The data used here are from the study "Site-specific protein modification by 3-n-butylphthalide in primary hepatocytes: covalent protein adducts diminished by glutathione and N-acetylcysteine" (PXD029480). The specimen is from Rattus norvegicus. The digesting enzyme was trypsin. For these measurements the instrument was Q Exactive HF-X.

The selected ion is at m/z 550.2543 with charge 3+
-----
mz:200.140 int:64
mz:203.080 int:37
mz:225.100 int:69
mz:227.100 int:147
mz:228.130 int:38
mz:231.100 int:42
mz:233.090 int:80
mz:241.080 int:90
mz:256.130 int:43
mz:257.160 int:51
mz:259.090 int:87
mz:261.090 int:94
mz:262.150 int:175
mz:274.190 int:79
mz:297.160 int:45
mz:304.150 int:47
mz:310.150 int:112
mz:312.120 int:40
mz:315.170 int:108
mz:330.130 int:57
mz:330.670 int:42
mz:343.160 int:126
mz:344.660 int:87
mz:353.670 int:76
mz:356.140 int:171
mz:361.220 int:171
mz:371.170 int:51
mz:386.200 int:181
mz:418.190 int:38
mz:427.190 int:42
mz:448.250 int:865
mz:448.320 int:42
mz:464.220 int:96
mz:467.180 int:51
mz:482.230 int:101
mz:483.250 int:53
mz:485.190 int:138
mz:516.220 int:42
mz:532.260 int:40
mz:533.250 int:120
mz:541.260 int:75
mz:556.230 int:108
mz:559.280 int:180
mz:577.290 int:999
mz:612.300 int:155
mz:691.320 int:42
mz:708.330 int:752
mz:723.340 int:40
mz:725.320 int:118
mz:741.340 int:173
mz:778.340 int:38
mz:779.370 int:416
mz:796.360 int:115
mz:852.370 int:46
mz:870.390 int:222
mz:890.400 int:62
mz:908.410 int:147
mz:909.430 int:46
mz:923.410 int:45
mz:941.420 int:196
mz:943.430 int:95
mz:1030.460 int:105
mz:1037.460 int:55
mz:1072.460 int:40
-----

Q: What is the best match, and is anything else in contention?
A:
1. AKDAPEEEAMESSVR - 99%

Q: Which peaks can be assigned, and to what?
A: 200.140 -> b2, 227.100 -> internal PE, 241.080 -> internal EE-H2O, 257.160 -> y2-NH3, 259.090 -> internal EE, 261.090 -> internal ME, 274.190 -> y2, 297.160 -> b3-H2O, 312.120 -> internal EEA-H2O, 315.170 -> b3, 330.130 -> internal EEA, 361.220 -> y3, 371.170 -> b7 2+, 386.200 -> b4, 427.190 -> b8-NH3 2+, 448.250 -> y4, 483.250 -> b5, 485.190 -> internal PEEE, 559.280 -> y5-H2O, 577.290 -> y5, 612.300 -> b6, 691.320 -> y6-NH3, 708.330 -> y6, 723.340 -> b7-H2O, 725.320 -> y13 2+, 741.340 -> b7, 779.370 -> y7, 852.370 -> b8-H2O, 870.390 -> b8, 890.400 -> y8-H2O, 908.410 -> y8, 923.410 -> b9-H2O, 941.420 -> b9, 1037.460 -> y9, 1072.460 -> b10

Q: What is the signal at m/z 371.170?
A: m/z 371.170 corresponds to b7 2+, i.e. the first 7 residues (AKDAPEE), charge 2+.

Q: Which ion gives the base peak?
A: At m/z 577.290 the ion is y5, which denotes the last 5 residues (ESSVR), charge 1+.